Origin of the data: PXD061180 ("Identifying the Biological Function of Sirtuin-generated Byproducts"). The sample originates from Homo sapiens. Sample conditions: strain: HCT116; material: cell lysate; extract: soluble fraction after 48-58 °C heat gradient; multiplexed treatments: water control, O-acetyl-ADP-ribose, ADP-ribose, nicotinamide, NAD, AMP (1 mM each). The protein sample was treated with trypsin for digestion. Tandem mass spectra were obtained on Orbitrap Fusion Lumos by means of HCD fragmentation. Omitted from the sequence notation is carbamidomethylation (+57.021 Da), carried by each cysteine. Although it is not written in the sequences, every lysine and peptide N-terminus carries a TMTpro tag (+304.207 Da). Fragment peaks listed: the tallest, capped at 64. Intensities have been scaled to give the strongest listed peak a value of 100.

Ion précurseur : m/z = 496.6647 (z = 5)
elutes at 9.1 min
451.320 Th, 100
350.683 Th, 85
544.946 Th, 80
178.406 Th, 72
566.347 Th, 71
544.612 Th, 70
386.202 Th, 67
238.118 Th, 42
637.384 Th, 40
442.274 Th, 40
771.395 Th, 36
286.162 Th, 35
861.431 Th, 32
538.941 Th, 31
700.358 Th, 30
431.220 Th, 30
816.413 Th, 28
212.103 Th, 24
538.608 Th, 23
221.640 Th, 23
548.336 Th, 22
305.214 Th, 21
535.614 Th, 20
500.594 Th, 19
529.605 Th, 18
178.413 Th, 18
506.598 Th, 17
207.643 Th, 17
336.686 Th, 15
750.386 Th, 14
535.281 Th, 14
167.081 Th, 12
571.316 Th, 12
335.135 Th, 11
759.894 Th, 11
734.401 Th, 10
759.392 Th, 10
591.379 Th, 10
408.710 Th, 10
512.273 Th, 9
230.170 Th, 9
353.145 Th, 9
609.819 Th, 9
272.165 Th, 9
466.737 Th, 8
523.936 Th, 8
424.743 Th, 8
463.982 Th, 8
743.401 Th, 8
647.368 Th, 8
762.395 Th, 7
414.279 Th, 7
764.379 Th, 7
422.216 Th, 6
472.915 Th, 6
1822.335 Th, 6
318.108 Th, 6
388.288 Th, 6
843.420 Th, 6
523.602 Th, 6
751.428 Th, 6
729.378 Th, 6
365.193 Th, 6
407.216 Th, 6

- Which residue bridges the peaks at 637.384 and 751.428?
  The spacing of 114.044 matches asparagine (N), whose residue mass is 114.043.

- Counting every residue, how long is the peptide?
  17 residues in total.

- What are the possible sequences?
  HEEAPGHRPTTNPNAS[Formyl]K (strong)

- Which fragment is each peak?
  y1 +K 451.32 | y2 +S[Formyl] 566.35 | y3 +A 637.38 | y4 +N 751.43 | y5++ +P 424.74 | b1 +H 442.27 | b1++ 221.64 | b2 +E 571.32 | b2++ 286.16 | b3 +E 700.36 | b3++ 350.68 | b4 +A 771.40 | b4++ 386.20 | b8++ 609.82 | b10+++ +PT 472.92 | b11++ +T 759.39 | b11+++ 506.60 | b12++ +N 816.41 | b12+++ 544.61 | y2-H2O 548.34 | y4-NH3 734.40 | b11-H2O++ 750.39 | a1 414.28 | a4 743.40 | internal NP 212.10 | intact tag 305.21 | b12+++ 13C 544.95 | b11++ 13C 759.89

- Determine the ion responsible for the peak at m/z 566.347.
  mz=566.347; ion=y2; description=the last 2 residues (SK), charge 1+